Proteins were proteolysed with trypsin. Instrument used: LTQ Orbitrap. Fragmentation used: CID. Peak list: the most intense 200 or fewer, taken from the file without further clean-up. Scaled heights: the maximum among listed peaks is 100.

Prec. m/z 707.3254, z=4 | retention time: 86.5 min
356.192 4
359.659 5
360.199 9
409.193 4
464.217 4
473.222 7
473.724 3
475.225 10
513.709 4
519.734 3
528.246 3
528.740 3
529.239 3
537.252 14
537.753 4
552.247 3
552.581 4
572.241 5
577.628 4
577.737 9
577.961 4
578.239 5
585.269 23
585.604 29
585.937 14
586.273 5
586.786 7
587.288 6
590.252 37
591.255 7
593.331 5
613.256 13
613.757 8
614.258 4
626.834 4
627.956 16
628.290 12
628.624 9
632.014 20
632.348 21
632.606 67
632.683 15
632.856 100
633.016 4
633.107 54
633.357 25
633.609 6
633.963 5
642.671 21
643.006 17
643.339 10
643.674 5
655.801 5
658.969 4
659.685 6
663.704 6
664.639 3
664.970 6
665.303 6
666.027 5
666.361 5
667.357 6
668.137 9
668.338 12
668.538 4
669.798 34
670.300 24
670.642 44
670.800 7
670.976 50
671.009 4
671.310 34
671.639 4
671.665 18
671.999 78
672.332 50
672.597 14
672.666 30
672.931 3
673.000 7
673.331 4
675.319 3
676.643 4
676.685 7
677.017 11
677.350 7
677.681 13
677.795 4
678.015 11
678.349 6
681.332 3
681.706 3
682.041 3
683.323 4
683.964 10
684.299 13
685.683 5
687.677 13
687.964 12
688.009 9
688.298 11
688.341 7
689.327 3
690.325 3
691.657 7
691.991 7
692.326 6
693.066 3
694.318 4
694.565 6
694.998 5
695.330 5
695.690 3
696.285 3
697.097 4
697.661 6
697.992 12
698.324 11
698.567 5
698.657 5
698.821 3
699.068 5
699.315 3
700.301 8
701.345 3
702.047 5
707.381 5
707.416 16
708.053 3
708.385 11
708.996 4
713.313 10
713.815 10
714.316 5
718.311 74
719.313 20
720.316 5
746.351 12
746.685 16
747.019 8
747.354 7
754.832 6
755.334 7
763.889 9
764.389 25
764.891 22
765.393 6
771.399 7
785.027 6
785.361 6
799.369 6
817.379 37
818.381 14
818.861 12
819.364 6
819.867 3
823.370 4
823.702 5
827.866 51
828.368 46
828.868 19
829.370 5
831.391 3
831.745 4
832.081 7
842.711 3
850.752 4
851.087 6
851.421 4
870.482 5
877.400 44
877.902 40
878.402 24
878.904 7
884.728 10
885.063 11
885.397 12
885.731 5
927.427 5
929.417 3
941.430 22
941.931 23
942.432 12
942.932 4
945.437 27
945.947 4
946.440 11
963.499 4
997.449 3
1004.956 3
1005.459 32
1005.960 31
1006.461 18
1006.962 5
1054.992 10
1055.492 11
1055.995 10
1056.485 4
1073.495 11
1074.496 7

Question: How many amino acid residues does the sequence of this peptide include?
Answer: 24 amino acid residues.

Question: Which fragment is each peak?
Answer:
360.199 → y3
475.225 → y4
590.252 → y5
718.311 → y6
359.659 → y6^2+
817.379 → y7
409.193 → y7^2+
945.437 → y8
473.222 → y8^2+
1073.495 → y9
537.252 → y9^2+
586.786 → y10^2+
701.345 → y12^2+
513.709 → b8^2+
577.737 → b9^2+
613.256 → b10^2+
669.798 → b11^2+
713.313 → b12^2+
827.866 → b14^2+
552.247 → b14^3+
877.400 → b15^2+
585.269 → b15^3+
941.430 → b16^2+
627.956 → b16^3+
1005.459 → b17^2+
670.642 → b17^3+
1054.992 → b18^2+
746.351 → b19^3+
884.728 → b23^3+
572.241 → y5-H2O
700.301 → y6-H2O
799.369 → y7-H2O
927.427 → y8-H2O
464.217 → y8-H2O^2+
528.246 → y9-H2O^2+
528.740 → y9-NH3^2+
754.832 → b13-H2O^2+
818.861 → b14-H2O^2+
356.192 → int QVQ
473.724 → y8^2+ isotope
529.239 → y9-NH3^2+ isotope
537.753 → y9^2+ isotope
552.581 → b14^3+ isotope
578.239 → b9^2+ isotope
585.604 → b15^3+ isotope
585.937 → b15^3+ 2nd isotope
586.273 → b15^3+ 3rd isotope
587.288 → y10^2+ isotope
591.255 → y5 isotope
613.757 → b10^2+ isotope
614.258 → b10^2+ 2nd isotope
628.290 → b16^3+ isotope
628.624 → b16^3+ 2nd isotope
670.300 → b11^2+ isotope
670.800 → b11^2+ 2nd isotope
670.976 → b17^3+ isotope
671.310 → b17^3+ 2nd isotope
671.639 → b17^3+ 3rd isotope
713.815 → b12^2+ isotope
714.316 → b12^2+ 2nd isotope
719.313 → y6 isotope
720.316 → y6 2nd isotope
746.685 → b19^3+ isotope
747.019 → b19^3+ 2nd isotope
747.354 → b19^3+ 3rd isotope
755.334 → b13-H2O^2+ isotope
818.381 → y7 isotope
819.364 → b14-H2O^2+ isotope
819.867 → b14-H2O^2+ 2nd isotope
828.368 → b14^2+ isotope
828.868 → b14^2+ 2nd isotope
829.370 → b14^2+ 3rd isotope
877.902 → b15^2+ isotope
878.402 → b15^2+ 2nd isotope
878.904 → b15^2+ 3rd isotope
885.063 → b23^3+ isotope
885.397 → b23^3+ 2nd isotope
885.731 → b23^3+ 3rd isotope
941.931 → b16^2+ isotope
942.432 → b16^2+ 2nd isotope
942.932 → b16^2+ 3rd isotope
946.440 → y8 isotope
1005.960 → b17^2+ isotope
1006.461 → b17^2+ 2nd isotope
1006.962 → b17^2+ 3rd isotope
1055.492 → b18^2+ isotope
1055.995 → b18^2+ 2nd isotope
1074.496 → y9 isotope

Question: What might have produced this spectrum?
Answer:
1. HC(cam)AYEHDIQALSTQVQQVQDDGQR (secure)